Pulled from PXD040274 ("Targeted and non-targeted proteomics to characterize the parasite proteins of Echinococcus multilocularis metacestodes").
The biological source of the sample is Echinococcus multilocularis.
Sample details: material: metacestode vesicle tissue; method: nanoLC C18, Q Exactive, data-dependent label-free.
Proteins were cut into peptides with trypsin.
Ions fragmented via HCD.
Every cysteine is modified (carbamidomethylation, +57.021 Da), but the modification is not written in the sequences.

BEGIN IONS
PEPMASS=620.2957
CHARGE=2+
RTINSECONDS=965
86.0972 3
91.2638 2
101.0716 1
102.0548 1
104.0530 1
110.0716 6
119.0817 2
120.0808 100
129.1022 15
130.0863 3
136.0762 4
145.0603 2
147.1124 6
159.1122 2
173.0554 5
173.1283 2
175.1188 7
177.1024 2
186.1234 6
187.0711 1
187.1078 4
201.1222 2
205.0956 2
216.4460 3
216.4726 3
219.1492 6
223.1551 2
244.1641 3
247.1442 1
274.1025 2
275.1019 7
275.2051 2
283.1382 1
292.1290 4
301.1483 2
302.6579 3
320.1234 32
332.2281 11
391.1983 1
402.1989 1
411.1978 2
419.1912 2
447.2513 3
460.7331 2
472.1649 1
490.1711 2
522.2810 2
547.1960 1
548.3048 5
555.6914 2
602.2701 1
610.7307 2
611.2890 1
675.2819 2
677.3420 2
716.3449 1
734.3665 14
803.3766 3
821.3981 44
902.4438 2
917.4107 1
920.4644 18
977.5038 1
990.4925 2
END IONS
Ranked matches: {"DGFVSGETDGKK": "almost certain"}
Theoretical neutral mass: 1238.5779 Da; Precursor error: -0.8 ppm; Bonds covered: 10 of 11; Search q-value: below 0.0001; Species: Echinococcus multilocularis; Neutral mass: 1238.577 Da
Peak annotations: y1 (147.1124) | y2 (275.2051) | y3 (332.2281) | y4 (447.2513) | y5 (548.3048) | y6 (677.3420) | y7 (734.3665) | y8 (821.3981) | y8^2 (411.1978) | y9 (920.4644) | y9^2 (460.7331) | b2 (173.0554) | b3 (320.1234) | b4 (419.1912) | y1-18 (129.1022) | y1-17 (130.0863) | y8-18^2 (402.1989) | a2 (145.0603) | a3 (292.1290) | a4 (391.1983) | prec-18^2 (611.2890) | int. VS-28 (159.1122) | int. GF-28 (177.1024) | int. GK (186.1234) | int. GE (187.0711) | int. VS (187.1078) | int. GF (205.0956) | int. FV-28 (219.1492) | int. FV (247.1442) | int. SGE (274.1025) | int. DGK (301.1483) | E immonium (102.0548) | F immonium (120.0808)